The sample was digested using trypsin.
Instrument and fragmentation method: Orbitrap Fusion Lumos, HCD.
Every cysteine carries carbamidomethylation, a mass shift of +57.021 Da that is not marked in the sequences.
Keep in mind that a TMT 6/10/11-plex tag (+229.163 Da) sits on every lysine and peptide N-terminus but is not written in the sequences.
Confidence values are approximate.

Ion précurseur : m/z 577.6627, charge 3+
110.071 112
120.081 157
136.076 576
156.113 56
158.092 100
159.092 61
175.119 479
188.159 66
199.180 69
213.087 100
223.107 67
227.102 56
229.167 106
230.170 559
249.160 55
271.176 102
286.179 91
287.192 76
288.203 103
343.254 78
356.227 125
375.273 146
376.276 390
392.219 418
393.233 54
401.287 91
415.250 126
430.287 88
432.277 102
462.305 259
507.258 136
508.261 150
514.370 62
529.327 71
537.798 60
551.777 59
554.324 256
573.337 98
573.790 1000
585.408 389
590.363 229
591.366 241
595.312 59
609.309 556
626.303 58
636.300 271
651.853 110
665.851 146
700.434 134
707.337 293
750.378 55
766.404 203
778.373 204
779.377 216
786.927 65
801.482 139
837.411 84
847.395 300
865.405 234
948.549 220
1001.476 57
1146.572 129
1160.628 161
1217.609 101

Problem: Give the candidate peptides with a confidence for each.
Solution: GQRPDFTDAIILR
P(correct): 99%

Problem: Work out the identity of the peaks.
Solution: 120.08 [imm. F], 158.09 [y1-NH3], 175.12 [y1], 213.09 [PD internal], 230.17 [intact tag], 271.18 [y2-NH3], 286.18 [b3^2+], 287.19 [b1], 288.20 [y2], 392.22 [b5^2+], 401.29 [y3], 415.25 [b2], 514.37 [y4], 554.32 [b3-NH3], 573.79 [b8^2+], 585.41 [y5], 609.31 [b9^2+], 665.85 [b10^2+], 700.43 [y6], 766.40 [b5-NH3], 801.48 [y7], 948.55 [y8], 1146.57 [b8], 1160.63 [y10], 1217.61 [b9]

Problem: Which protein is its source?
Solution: Developmentally regulated GTP binding protein 2 (A0A8D1EBR0), residues 298 to 310; the same sequence is also encoded elsewhere (other genes: 9).